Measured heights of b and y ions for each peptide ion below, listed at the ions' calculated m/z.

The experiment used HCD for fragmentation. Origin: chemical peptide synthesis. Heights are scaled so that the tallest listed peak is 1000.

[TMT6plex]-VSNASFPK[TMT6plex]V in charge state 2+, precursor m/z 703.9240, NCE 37
[
329.239 -> 420 (b1)
416.271 -> 180 (b2)
475.344 -> 40 (y2)
530.314 -> 190 (b3)
572.397 -> 1000 (y3)
601.351 -> 210 (b4)
645.385 -> 170 (b8^2)
688.383 -> 370 (b5)
719.465 -> 180 (y4)
806.497 -> 160 (y5)
835.451 -> 310 (b6)
877.534 -> 70 (y6)
932.504 -> 10 (b7)
991.577 -> 50 (y7)
1078.609 -> 190 (y8)
]

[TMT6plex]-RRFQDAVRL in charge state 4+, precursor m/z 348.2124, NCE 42
[
132.102 -> 40 (y1)
181.462 -> 70 (b2^3)
193.639 -> 90 (b1^2)
230.485 -> 20 (b3^3)
271.690 -> 50 (b2^2)
273.171 -> 70 (b4^3)
288.203 -> 340 (y2)
311.514 -> 410 (b5^3)
335.193 -> 20 (b6^3)
345.224 -> 1000 (b3^2)
368.215 -> 30 (b7^3)
386.271 -> 90 (b1)
387.271 -> 240 (y3)
409.253 -> 80 (b4^2)
458.309 -> 120 (y4)
466.767 -> 170 (b5^2)
502.285 -> 20 (b6^2)
502.785 -> 10 (y8^2)
551.820 -> 10 (b7^2)
573.336 -> 40 (y5)
]

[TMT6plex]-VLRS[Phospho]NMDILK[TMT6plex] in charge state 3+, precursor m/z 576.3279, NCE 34
[
299.716 -> 210 (b3^2)
329.239 -> 220 (b1)
376.276 -> 790 (y1)
383.215 -> 230 (b4^2)
440.236 -> 160 (b5^2)
442.323 -> 60 (b2)
489.360 -> 760 (y2)
505.756 -> 250 (b6^2)
563.270 -> 1000 (b7^2)
602.444 -> 830 (y3)
619.812 -> 150 (b8^2)
676.354 -> 70 (b9^2)
699.872 -> 60 (y9^2)
717.471 -> 330 (y4)
848.511 -> 110 (y5)
962.554 -> 100 (y6)
]

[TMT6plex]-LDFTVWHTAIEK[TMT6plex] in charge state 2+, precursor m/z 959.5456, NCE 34
[
343.254 -> 590 (b1)
376.276 -> 1000 (y1)
458.281 -> 710 (b2)
505.318 -> 590 (y2)
564.806 -> 50 (b7^2)
605.350 -> 170 (b3)
615.329 -> 50 (b8^2)
618.402 -> 250 (y3)
689.440 -> 310 (y4)
706.397 -> 360 (b4)
707.390 -> 90 (b10^2)
730.909 -> 60 (y10^2)
788.422 -> 500 (y11^2)
790.487 -> 440 (y5)
805.466 -> 600 (b5)
927.546 -> 770 (y6)
991.545 -> 330 (b6)
1113.625 -> 400 (y7)
1128.604 -> 200 (b7)
1212.694 -> 90 (y8)
1229.652 -> 90 (b8)
1300.689 -> 90 (b9)
1313.741 -> 110 (y9)
1413.773 -> 110 (b10)
1460.810 -> 170 (y10)
1542.815 -> 140 (b11)
1575.837 -> 140 (y11)
]

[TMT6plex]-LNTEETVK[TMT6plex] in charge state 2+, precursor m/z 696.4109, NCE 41
[
343.254 -> 520 (b1)
376.276 -> 1000 (y1)
457.297 -> 490 (b2)
475.344 -> 280 (y2)
558.345 -> 180 (b3)
576.392 -> 400 (y3)
687.387 -> 580 (b4)
705.434 -> 250 (y4)
816.430 -> 510 (b5)
834.477 -> 170 (y5)
917.478 -> 410 (b6)
935.525 -> 190 (y6)
1016.546 -> 260 (b7)
1049.568 -> 280 (y7)
]